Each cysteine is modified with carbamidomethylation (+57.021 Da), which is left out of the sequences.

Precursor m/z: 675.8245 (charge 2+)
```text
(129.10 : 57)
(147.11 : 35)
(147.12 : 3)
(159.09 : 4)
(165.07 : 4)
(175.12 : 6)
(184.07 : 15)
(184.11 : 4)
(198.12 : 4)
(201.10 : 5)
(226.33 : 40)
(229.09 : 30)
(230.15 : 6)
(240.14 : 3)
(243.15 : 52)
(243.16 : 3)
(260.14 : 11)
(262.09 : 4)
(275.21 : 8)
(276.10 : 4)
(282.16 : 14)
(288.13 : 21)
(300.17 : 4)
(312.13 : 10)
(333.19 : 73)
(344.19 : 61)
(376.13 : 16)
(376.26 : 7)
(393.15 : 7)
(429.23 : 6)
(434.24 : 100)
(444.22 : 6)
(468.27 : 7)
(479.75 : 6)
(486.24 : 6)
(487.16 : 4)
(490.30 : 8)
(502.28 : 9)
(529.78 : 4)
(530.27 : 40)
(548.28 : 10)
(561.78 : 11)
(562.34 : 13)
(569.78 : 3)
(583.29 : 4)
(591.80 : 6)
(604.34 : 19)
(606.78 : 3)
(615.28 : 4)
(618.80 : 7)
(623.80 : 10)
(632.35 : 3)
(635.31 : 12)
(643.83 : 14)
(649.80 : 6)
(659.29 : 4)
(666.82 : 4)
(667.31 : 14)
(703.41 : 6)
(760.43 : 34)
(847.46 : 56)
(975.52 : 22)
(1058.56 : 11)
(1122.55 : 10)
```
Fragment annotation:
147.11 → y1
275.21 → y2
376.26 → y3
490.30 → y4
604.34 → y5
703.41 → y6
760.43 → y7
847.46 → y8
975.52 → y9
1122.55 → y10
561.78 → y10²⁺
618.80 → y11²⁺
229.09 → b2
376.13 → b3
129.10 → y1-H2O
479.75 → y9-NH3²⁺
1058.56 → y10-CH4SO
529.78 → y10-CH4SO²⁺
312.13 → b3-CH4SO
487.16 → b4-NH3
201.10 → a2
643.83 → precursor-CH4SO²⁺
666.82 → precursor-H2O²⁺
667.31 → precursor-NH3²⁺
344.19 → internal NTK
Top hit: NNM(ox)QSGVNNTKK [very strong]
Modifications: oxidation on M3
Mass error: -1.0 ppm
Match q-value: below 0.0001
Source protein: NADH dehydrogenase [ubiquinone] iron-sulfur protein 4, mitochondrial (Ndufs4, Q5XIF3)
Residues: 85-96
Measured neutral mass: 1349.634 Da
Residues whose order the peaks leave open: none

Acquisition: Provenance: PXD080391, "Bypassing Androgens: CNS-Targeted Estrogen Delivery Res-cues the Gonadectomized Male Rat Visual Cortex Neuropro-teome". Source species: Rattus norvegicus. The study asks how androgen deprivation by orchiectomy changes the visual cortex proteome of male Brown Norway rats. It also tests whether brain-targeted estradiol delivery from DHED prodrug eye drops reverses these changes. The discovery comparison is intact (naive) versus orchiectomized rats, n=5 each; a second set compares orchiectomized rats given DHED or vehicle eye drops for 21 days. Sample details: strain: Brown Norway; material: visual cortex. The enzyme used for digestion was trypsin. Spectrometer: Orbitrap Exploris 480.